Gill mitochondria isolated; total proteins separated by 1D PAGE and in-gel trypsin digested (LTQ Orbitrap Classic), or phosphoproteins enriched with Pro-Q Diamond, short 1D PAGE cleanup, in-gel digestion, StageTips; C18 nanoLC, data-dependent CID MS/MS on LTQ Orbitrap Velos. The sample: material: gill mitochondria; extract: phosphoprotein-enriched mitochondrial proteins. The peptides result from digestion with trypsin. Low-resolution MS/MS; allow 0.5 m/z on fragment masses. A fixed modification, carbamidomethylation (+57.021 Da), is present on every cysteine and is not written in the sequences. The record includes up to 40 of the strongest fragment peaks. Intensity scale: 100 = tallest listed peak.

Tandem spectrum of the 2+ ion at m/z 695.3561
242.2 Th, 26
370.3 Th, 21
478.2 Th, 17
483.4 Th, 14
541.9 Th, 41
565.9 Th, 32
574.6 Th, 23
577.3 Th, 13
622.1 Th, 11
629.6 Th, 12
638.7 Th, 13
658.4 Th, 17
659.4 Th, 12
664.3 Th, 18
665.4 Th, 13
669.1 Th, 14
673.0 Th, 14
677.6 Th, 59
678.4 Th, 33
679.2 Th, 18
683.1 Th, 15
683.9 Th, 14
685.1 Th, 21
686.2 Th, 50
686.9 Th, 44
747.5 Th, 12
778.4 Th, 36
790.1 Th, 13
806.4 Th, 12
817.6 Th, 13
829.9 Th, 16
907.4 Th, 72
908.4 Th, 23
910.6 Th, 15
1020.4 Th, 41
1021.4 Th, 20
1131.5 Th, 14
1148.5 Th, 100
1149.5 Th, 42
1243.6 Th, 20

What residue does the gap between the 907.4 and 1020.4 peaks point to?
The spacing comes out at 113.0. That corresponds to leucine or isoleucine (L/I), residue mass 113.1.

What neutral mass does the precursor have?
Result 1388.698 Da; calc: (m/z − 1.00728) × 2.

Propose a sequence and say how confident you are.
LQQIENSVEAMK 99%

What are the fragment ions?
{"b2": 242.2, "b3": 370.3, "y4": 478.2, "b4": 483.4, "y10-H2O++": 565.9, "y5": 577.3, "y6": 664.3, "p-H2O++": 686.2, "y7": 778.4, "y8": 907.4, "y8 isotope": 908.4, "y9": 1020.4, "y9 isotope": 1021.4, "y10-NH3": 1131.5, "y10": 1148.5, "y10 isotope": 1149.5, "b11": 1243.6}

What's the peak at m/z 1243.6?
For m/z 1243.6, the assignment is b11: the first 11 residues (LQQIENSVEAM), charge 1+.

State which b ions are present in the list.
b2, b3, b4 and b11.

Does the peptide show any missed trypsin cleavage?
Missed cleavages: none.